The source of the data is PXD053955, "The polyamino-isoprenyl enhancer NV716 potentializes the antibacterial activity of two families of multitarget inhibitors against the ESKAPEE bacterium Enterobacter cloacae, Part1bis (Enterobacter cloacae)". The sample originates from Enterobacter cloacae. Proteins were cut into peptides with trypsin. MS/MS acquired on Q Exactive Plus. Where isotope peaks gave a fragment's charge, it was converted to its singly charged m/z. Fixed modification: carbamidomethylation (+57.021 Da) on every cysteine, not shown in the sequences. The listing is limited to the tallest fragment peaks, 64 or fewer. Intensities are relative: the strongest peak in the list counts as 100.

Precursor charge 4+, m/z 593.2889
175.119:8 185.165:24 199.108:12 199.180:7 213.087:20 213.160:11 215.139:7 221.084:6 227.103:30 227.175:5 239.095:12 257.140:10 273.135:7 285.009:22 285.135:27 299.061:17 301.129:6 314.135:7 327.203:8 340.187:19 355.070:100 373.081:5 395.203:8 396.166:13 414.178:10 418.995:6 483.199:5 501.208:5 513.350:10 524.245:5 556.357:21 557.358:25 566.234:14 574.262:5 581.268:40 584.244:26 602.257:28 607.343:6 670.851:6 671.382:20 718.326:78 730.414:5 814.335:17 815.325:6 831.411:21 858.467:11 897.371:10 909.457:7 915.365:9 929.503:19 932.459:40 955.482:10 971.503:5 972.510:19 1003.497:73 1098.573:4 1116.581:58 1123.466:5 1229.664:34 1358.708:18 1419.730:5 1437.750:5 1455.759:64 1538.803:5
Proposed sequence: HFESTPDTPEIIATIHGEGYR
Certainty: very strong
Not ruled out: none
Modified residues: none
Calculated mass: 2369.1288 Da
Error: -1.0 ppm
Share of listed intensity explained: 64%
Bond coverage: 17 of 20
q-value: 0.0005
Measured neutral mass: 2369.126 Da
Order not shown by the fragments: H1-F2, P6-D7, G19-Y20
Marked peaks:
y1+: 175.119
int. TP: 199.108
int. II-CO: 199.180
int. PD: 213.087
int. TI: 215.139
int. PE: 227.103
int. II: 227.175
a2+: 257.140
b2+: 285.135
int. TPD: 314.135
int. PEI: 340.187
y3+: 395.203
b3-H2O+: 396.166
b3+: 414.178
b4-H2O+: 483.199
b4+: 501.208
y4+: 524.245
a5+: 574.262
y5+: 581.268
b5-H2O+: 584.244
b5+: 602.257
y12-H2O++: 670.851
y6+: 718.326
b7+: 814.335
y7+: 831.411
b8-H2O+: 897.371
y8+: 932.459
y9+: 1003.497
y10-H2O+: 1098.573
y10+: 1116.581
b10-H2O+: 1123.466
y11+: 1229.664
y12+: 1358.708
y13-H2O+: 1437.750
y13+: 1455.759
y14-H2O+: 1538.803